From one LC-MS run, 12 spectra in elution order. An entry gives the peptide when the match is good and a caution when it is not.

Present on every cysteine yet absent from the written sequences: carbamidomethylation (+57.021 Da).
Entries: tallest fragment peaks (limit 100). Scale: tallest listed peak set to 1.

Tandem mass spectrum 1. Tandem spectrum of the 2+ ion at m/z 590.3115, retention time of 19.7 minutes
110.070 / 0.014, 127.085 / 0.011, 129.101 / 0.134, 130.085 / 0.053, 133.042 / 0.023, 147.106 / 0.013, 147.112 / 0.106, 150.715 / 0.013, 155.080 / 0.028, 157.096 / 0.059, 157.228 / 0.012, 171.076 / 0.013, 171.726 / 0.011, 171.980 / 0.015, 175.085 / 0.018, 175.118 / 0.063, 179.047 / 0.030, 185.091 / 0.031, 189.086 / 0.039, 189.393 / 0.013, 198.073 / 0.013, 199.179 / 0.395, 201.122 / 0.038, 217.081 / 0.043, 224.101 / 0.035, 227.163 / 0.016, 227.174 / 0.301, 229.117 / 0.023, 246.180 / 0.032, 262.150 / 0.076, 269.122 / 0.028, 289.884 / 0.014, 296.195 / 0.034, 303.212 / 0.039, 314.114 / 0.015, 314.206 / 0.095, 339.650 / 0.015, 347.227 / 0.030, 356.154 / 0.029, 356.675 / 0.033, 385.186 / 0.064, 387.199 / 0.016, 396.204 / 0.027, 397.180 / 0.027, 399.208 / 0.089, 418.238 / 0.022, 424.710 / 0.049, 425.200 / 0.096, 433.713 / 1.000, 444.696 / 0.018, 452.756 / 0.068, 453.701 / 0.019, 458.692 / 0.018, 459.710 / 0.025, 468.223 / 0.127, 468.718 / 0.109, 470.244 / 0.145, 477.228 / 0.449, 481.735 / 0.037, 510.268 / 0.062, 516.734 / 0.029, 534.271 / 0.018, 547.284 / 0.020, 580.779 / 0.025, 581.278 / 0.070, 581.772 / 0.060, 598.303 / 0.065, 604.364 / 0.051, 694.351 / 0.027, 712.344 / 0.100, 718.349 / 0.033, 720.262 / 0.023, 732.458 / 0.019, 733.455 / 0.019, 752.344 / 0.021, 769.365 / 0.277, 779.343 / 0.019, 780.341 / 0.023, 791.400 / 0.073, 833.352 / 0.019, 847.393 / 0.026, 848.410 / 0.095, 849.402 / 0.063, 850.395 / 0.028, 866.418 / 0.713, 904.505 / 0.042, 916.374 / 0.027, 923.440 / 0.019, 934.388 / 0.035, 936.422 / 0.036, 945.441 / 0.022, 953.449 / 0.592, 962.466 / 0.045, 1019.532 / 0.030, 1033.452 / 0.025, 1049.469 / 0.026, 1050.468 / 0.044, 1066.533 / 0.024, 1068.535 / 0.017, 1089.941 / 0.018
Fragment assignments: y1+ (147.112), y2+ (246.180), y7+ (866.418), y7++ (433.713), y8+ (953.449), y8++ (477.228), y9+ (1066.533), b2+ (227.174), b3+ (314.206), y1-H2O+ (129.101), y1-NH3+ (130.085), y7-NH3++ (425.200), y8-NH3+ (936.422), y8-H2O++ (468.223), y8-NH3++ (468.718), b3-H2O+ (296.195), a2+ (199.179), int(LS) (201.122)
Rank 1: LLSFMNNNVK, 0.40
Looks chimeric with: SENGPFEDRK [z=2] - b2+ (217.081), y2+ (303.212), y3+ (418.238), y4+ (547.284), y5+ (694.351), y6+ (791.400), y8+ (962.466)

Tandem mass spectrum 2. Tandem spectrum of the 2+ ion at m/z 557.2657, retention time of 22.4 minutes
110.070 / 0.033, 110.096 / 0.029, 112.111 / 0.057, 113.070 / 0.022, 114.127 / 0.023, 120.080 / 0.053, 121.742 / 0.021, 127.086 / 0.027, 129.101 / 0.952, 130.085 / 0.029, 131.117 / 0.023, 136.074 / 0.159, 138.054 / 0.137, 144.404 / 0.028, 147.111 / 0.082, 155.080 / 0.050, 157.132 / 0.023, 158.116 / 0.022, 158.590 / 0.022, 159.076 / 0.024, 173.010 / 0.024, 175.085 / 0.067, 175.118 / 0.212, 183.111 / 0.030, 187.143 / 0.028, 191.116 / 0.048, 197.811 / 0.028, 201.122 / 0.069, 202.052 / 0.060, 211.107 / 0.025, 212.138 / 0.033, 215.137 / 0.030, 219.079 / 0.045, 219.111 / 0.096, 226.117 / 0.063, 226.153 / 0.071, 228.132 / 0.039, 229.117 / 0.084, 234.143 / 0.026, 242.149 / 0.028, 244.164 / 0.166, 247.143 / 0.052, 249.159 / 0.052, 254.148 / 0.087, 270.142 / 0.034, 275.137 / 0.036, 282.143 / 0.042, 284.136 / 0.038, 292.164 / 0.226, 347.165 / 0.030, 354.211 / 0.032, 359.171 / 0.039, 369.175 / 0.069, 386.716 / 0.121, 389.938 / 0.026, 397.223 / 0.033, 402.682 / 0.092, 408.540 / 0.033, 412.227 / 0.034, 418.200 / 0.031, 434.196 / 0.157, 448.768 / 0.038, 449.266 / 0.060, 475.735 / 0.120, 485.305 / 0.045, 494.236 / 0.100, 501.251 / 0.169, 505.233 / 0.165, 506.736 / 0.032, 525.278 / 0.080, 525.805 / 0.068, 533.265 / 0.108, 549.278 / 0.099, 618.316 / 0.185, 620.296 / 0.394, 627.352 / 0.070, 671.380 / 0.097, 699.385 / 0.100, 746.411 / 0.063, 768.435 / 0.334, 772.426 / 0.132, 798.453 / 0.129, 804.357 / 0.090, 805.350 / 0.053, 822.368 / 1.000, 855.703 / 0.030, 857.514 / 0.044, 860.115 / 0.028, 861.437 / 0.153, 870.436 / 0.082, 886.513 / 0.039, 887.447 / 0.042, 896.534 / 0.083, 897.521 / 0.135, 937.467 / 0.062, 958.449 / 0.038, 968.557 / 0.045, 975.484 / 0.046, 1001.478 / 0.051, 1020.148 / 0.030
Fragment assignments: no assignments
Rank 1: not identified

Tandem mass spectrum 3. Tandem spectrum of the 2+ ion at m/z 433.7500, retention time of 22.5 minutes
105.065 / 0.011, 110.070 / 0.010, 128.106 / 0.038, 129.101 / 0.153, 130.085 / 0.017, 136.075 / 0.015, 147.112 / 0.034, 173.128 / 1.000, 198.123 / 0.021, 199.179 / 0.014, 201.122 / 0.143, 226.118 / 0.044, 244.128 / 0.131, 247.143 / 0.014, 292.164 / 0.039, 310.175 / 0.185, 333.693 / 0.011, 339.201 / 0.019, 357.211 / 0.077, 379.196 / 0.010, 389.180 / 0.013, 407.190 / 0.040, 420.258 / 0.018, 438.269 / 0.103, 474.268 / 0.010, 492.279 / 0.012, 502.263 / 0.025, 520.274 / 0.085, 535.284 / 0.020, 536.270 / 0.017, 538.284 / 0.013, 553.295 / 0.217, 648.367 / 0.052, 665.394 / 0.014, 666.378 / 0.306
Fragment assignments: y1+ (147.112), y2+ (310.175), y3+ (438.269), y4+ (553.295), y5+ (666.378), y5++ (333.693), b2+ (201.122), y1-H2O+ (129.101), y1-NH3+ (130.085), y2-H2O+ (292.164), y3-H2O+ (420.258), y4-H2O+ (535.284), y4-NH3+ (536.270), y5-H2O+ (648.367), a2+ (173.128), int(DK) (244.128), int(IDK) (357.211), int(DKY) (407.190), int(IDKY) (520.274), imm Y (136.075)
Rank 1: VTIDKYK, 0.85
Calculated monoisotopic mass: 865.4909 Da
Explained intensity: 91%

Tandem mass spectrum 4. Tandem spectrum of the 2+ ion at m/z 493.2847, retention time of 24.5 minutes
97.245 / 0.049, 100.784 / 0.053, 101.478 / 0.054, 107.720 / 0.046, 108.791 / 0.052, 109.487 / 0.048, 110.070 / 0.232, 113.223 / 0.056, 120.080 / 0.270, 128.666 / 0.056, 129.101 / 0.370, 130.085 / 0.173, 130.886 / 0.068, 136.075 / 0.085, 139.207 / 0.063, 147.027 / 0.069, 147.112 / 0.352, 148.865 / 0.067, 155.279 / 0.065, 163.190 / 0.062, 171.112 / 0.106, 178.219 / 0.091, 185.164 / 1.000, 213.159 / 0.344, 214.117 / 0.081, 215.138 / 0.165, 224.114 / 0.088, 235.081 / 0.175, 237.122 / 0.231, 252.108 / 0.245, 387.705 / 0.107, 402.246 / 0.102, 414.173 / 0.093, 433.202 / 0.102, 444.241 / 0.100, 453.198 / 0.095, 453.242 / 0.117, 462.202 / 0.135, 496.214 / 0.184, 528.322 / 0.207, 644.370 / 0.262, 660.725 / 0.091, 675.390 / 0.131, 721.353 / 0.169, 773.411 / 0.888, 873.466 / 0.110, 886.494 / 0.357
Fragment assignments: y1+ (147.112), y6+ (644.370), y7+ (773.411), y8+ (886.494), b2+ (213.159), y1-H2O+ (129.101), y1-NH3+ (130.085), a2+ (185.164), int(NV) (214.117)
Rank 1: VLENGNVIK, 0.80

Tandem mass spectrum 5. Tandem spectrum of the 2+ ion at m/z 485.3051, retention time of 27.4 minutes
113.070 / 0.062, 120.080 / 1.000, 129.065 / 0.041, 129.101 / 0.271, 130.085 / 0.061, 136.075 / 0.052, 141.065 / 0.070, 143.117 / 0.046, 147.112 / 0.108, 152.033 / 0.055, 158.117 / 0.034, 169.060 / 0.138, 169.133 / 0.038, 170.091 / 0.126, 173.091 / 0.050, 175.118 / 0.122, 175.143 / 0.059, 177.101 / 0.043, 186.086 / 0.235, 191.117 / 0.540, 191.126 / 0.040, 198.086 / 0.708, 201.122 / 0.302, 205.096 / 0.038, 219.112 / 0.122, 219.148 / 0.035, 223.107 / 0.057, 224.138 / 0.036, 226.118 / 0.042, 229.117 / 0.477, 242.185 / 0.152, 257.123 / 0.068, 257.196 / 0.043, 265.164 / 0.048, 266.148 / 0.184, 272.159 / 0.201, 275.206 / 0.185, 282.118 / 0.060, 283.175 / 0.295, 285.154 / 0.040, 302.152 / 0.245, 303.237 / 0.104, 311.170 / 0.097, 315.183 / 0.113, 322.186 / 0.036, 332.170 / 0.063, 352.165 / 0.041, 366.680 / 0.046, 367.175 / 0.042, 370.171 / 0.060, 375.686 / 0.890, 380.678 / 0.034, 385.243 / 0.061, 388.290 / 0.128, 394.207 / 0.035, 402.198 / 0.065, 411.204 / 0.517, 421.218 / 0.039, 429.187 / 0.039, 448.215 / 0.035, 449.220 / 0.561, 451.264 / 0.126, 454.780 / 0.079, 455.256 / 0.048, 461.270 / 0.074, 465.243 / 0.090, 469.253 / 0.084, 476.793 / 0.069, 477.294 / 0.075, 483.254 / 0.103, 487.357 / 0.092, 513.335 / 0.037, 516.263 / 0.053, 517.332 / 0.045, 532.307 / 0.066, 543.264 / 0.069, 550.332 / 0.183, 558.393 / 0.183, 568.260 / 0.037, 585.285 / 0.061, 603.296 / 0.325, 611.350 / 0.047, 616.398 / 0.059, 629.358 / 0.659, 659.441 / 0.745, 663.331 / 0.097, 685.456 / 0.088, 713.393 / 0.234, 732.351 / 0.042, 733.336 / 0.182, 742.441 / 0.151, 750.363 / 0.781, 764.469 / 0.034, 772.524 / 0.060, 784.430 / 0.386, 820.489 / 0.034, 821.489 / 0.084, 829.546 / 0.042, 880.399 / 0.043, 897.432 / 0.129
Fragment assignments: no assignments
Rank 1: unassigned
A peptide near this m/z would explain some peaks: GQAYVYLR [z=2] - y1+ (175.118), b2+ (186.086), b3+ (257.123), y3+ (451.264), y4+ (550.332), y5+ (713.393), y6+ (784.430)

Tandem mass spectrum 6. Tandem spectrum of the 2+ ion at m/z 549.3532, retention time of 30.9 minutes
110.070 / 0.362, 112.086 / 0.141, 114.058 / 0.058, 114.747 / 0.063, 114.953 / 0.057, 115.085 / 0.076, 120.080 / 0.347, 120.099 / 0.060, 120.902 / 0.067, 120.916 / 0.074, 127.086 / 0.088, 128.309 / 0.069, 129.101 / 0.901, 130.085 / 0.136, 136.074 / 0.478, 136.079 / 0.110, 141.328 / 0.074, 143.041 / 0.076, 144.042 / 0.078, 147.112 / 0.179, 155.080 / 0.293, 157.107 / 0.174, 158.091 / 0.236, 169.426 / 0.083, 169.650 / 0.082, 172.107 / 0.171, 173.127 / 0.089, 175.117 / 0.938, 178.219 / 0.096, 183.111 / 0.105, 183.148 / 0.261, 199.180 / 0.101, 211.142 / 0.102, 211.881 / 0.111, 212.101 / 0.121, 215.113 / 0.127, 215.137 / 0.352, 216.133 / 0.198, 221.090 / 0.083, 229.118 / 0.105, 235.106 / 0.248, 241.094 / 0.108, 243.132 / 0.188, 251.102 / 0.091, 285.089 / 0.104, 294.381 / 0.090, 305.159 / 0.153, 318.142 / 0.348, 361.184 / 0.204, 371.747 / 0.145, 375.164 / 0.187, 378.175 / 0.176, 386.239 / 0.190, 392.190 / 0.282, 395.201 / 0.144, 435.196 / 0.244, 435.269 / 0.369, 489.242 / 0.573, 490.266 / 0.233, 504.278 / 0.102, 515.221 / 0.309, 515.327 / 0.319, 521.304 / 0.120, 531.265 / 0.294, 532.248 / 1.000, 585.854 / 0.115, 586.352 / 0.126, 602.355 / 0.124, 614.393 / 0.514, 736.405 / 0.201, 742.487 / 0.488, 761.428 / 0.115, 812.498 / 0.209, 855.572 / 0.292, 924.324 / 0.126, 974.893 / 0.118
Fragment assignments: y1+ (175.117), y4+ (515.327), y5+ (614.393), y6+ (742.487), y6++ (371.747), y7+ (855.572), b2+ (243.132), y1-H2O+ (157.107), y1-NH3+ (158.091), a2+ (215.137), imm R-NH3 (112.086)
Rank 1: EIIKVLNIR, 0.80

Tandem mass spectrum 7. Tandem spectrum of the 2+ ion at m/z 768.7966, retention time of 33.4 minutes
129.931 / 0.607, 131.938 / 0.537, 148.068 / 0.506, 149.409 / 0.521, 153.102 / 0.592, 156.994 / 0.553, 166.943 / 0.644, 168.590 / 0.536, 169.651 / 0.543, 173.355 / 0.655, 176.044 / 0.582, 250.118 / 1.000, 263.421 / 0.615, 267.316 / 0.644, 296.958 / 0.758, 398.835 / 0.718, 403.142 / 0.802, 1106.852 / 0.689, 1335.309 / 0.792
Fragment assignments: no assignments
Rank 1: no peptide assigned

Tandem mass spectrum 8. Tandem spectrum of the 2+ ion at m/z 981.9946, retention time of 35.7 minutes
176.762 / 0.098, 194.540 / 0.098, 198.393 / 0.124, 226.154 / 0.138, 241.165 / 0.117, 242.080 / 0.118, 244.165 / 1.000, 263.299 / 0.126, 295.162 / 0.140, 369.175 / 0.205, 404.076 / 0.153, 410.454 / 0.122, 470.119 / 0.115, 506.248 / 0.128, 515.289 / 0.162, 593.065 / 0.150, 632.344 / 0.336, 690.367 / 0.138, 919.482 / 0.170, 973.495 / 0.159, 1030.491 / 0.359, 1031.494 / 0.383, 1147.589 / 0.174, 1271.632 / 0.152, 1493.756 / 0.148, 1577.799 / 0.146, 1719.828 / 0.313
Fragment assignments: no assignments
Rank 1: unassigned

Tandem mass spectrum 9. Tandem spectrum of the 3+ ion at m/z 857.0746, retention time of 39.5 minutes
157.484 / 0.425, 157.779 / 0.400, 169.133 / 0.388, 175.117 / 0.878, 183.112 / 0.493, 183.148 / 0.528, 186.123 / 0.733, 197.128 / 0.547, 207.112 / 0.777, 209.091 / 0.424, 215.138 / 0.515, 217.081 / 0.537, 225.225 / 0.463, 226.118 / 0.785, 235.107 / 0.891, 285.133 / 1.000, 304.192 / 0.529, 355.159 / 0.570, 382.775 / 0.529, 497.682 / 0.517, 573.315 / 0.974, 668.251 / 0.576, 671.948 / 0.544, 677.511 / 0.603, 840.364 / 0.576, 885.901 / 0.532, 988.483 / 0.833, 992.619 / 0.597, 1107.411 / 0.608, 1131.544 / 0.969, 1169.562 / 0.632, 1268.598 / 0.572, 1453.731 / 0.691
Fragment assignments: no assignments
Rank 1: unassigned

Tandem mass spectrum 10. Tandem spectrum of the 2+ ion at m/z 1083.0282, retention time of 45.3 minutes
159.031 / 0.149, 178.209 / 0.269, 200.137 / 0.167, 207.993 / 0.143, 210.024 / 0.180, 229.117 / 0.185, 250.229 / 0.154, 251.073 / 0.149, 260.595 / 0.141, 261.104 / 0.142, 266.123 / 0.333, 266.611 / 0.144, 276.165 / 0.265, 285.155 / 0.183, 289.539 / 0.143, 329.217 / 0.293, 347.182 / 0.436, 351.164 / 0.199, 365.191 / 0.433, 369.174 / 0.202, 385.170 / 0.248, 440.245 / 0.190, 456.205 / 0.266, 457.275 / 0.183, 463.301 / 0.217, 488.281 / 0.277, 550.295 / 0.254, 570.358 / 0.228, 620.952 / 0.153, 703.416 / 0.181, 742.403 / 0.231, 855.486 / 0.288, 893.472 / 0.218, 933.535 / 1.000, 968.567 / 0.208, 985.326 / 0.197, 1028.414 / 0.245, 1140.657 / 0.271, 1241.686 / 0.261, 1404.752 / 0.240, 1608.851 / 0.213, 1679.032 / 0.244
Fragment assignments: no assignments
Rank 1: none found

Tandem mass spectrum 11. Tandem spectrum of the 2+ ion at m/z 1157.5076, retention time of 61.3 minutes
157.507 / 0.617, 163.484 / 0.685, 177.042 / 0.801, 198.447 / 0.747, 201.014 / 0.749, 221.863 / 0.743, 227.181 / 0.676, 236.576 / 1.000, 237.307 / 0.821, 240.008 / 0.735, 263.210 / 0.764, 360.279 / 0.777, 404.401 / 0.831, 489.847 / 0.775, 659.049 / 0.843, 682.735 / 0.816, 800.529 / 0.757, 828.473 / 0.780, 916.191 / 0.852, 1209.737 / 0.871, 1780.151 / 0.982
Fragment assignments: no assignments
Rank 1: unknown

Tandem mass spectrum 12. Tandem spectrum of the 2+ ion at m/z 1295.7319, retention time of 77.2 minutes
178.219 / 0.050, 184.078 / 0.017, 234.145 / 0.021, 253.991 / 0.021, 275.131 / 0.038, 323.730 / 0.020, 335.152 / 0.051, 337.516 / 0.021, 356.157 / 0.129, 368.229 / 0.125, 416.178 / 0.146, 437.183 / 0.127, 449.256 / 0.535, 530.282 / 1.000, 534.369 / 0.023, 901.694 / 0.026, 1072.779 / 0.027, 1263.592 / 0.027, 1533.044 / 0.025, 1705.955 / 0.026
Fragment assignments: no assignments
Rank 1: unassigned

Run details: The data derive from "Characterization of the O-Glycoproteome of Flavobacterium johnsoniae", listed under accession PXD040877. The sample derives from Flavobacterium johnsoniae UW101. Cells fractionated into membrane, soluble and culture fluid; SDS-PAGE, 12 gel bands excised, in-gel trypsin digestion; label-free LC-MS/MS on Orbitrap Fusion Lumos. Conditions of this sample: strain: UW101; material: soluble fraction; extract: SDS-PAGE gel bands, trypsin digest. The enzyme used for digestion was trypsin. The instrument in this experiment was Orbitrap Fusion Lumos.